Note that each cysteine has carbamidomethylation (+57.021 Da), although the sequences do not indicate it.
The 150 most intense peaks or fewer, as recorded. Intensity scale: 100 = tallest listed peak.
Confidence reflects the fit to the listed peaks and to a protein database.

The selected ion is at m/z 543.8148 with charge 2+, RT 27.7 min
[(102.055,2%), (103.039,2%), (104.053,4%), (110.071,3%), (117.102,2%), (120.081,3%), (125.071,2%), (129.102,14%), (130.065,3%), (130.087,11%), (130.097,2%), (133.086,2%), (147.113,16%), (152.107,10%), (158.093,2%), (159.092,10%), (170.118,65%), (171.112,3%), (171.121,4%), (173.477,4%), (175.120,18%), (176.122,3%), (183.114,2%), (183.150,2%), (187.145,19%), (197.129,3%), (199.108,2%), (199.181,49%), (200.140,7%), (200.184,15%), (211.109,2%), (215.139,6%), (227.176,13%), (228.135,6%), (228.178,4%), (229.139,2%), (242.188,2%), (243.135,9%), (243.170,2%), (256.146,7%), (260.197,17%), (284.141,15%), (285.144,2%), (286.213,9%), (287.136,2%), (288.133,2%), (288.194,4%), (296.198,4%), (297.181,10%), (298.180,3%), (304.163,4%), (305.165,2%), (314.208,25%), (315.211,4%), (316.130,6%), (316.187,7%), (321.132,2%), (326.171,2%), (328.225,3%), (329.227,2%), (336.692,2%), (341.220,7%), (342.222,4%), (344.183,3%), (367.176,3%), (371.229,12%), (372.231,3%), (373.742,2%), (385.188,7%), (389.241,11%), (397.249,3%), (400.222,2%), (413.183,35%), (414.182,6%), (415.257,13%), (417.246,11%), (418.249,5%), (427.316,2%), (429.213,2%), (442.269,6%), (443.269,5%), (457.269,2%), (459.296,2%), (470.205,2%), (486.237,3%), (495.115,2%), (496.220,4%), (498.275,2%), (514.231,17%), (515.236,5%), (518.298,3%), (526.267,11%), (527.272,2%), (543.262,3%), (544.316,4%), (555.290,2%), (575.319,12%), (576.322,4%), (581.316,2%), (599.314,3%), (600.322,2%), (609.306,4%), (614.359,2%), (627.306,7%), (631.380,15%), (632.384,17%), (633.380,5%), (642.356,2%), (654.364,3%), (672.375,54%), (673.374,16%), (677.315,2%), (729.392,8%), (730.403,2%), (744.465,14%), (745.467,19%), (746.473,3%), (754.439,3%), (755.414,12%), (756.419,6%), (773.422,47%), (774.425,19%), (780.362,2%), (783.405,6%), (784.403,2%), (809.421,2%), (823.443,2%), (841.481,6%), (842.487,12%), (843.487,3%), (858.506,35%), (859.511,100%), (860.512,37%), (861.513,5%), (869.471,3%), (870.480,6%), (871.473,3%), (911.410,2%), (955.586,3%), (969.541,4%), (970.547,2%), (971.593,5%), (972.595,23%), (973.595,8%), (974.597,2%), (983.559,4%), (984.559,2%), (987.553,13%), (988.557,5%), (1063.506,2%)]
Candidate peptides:
#1 VK[+86.0368]TPWELK, probability 0.90
Elemental formula: C52H83N11O14 | Error: +2.7 ppm | Observed mass: 1085.615 Da
Ion assignments: 102.055 Imm-E; 129.102 y1-H2O; 130.087 y1-NH3; 147.113 y1; 159.092 Imm-W; 242.188 y2-H2O; 243.170 y2-NH3; 260.197 y2; 286.213 a2; 296.198 b2-H2O; 297.181 b2-NH3; 314.208 b2; 315.211 b2+i; 336.692 y5²⁺; 367.176 int TPW-H2O; 371.229 y3-H2O; 372.231 y3-H2O+i; 385.188 int TPW; 389.241 y3; 397.249 b3-H2O; 413.183 int PWE; 414.182 int PWE+i; 415.257 b3; 429.213 int WEL; 514.231 int TPWE; 515.236 int TPWE+i; 526.267 int PWEL; 527.272 int PWEL+i; 575.319 y4; 576.322 y4+i; 654.364 y5-H2O; 672.375 y5; 673.374 y5+i; 755.414 y6-H2O; 756.419 y6-H2O+i; 773.422 y6; 774.425 y6+i; 809.421 b6-H2O; 969.541 y7-H2O; 970.547 y7-H2O+i; 987.553 y7; 988.557 y7+i

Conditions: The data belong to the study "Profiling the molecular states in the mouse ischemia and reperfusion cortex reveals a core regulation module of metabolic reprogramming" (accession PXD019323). The sample under study is from Mus musculus. Digested with trypsin. Setup: Q Exactive Plus, HCD.